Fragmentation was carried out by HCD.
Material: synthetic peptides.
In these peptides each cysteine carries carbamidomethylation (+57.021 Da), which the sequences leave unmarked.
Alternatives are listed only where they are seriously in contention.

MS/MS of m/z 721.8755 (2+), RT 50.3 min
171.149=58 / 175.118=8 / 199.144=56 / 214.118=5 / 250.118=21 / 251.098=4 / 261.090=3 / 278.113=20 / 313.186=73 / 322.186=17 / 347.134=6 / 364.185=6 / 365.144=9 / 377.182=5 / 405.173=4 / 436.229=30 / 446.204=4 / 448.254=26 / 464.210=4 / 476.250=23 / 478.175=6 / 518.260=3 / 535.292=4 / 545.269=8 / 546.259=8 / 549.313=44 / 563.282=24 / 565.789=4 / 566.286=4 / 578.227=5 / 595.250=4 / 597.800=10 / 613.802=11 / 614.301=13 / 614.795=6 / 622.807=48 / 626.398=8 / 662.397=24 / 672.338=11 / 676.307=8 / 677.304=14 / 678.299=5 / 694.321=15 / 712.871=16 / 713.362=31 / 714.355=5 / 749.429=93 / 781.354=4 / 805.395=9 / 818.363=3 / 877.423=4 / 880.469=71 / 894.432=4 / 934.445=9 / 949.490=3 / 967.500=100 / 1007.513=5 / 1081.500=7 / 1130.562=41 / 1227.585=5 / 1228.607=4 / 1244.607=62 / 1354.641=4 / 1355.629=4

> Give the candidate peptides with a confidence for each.
VVNYSMSILNFR (prob. 99%)

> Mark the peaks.
175.118: y1, 322.186: y2, 436.229: y3, 549.313: y4, 662.397: y5, 749.429: y6, 880.469: y7, 967.500: y8, 1130.562: y9, 565.789: y9^2+, 1244.607: y10, 622.807: y10^2+, 672.338: y11^2+, 199.144: b2, 313.186: b3, 476.250: b4, 563.282: b5, 694.321: b6, 781.354: b7, 894.432: b8, 1007.513: b9, 949.490: y8-18, 1227.585: y10-17, 613.802: y10-18^2+, 545.269: b5-18, 546.259: b5-17, 676.307: b6-18, 171.149: a2, 448.254: a4, 712.871: prec-18^2+, 713.362: prec-17^2+, 214.118: int(VN), 250.118: int(NY-28), 278.113: int(NY), 347.134: int(NYS-18), 365.144: int(NYS), 377.182: int(VNY), 464.210: int(VNYS), 566.286: y9^2+ 13C, 614.301: y10-18^2+ 13C

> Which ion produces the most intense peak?
Assignment for m/z 967.500: y8, i.e. the last 8 residues (SMSILNFR), charge 1+.

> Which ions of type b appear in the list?
b2, b3, b4, b5, b6, b7, b8 and b9.

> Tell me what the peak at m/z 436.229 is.
What appears at m/z 436.229 is y3, namely the last 3 residues (NFR), charge 1+.

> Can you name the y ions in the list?
y1, y2, y3, y4, y5, y6, y7, y8, y9, y10 and y11.